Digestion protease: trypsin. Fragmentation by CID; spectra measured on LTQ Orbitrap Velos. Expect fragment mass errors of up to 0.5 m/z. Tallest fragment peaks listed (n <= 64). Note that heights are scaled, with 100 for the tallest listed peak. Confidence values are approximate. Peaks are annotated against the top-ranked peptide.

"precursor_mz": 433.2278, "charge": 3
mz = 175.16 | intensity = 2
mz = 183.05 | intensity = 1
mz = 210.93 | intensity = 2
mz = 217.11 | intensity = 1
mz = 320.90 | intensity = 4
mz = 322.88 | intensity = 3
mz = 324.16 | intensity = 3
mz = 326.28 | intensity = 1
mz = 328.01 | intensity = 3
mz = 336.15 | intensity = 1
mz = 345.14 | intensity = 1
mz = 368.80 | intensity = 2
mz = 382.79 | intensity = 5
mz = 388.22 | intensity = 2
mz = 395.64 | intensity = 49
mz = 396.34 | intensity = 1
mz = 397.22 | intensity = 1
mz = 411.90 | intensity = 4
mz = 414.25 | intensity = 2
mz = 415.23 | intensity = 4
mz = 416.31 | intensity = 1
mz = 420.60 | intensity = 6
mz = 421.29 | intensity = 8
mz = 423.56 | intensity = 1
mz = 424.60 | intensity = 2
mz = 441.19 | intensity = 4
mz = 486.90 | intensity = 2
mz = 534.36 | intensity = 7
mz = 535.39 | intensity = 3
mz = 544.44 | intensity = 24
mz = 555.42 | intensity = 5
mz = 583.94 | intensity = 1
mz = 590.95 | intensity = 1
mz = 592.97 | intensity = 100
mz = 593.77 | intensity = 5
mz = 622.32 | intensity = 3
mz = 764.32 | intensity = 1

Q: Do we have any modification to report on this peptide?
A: None.

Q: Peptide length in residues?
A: Length: 10 residues.

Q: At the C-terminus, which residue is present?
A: That is arginine (R).

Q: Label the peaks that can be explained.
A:
y3 +FVR 421.29
y4 +L 534.36
y7(2+) +DWH 486.90
y8(2+) +D 544.44
y9(2+) +P 592.97
y9(3+) 395.64
b4 441.19
b6 +WH 764.32
b6(2+) 382.79
y4+i 535.39

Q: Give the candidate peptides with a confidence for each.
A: LPDDWHLFVR (99%)

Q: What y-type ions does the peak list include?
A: y3, y4, y7, y8 and y9.